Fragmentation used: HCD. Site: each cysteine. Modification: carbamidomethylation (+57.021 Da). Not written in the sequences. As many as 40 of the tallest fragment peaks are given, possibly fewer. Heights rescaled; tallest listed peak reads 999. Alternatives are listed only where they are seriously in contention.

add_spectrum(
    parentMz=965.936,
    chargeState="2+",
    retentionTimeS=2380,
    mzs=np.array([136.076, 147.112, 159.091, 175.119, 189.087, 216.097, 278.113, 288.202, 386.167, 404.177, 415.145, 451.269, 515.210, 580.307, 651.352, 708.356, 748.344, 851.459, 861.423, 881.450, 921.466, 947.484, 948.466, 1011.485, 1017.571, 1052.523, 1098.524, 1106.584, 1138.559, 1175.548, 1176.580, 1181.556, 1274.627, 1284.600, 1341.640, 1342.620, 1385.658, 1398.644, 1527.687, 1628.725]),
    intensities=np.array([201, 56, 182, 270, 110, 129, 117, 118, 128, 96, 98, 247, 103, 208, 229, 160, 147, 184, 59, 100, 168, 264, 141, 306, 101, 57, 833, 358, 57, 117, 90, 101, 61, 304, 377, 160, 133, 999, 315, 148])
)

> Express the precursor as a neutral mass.
Mass (neutral) 1929.857 Da, computed as (m/z − 1.00728) × 2.

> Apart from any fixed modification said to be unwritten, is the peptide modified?
No modifications to list.

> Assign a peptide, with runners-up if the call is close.
TSNTEGGWSCSLAEYIR
Estimated confidence: 0.99
Alternative assignments: nothing close

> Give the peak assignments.
imm. Y = 136.076, imm. W = 159.091, y1 = 175.119, b2 = 189.087, internal-NT = 216.097, y2 = 288.202, b4-H2O = 386.167, b4 = 404.177, y3 = 451.269, b5-H2O = 515.210, y4 = 580.307, y7 = 851.459, y8 = 1011.485, y9 = 1098.524, y10 = 1284.600, y12 = 1398.644, y13 = 1527.687, y14 = 1628.725

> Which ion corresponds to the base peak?
The peak at m/z 1398.644 is y12: the last 12 residues (GGWSCSLAEYIR), charge 1+.

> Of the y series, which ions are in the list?
y1, y2, y3, y4, y7, y8, y9, y10, y12, y13 and y14.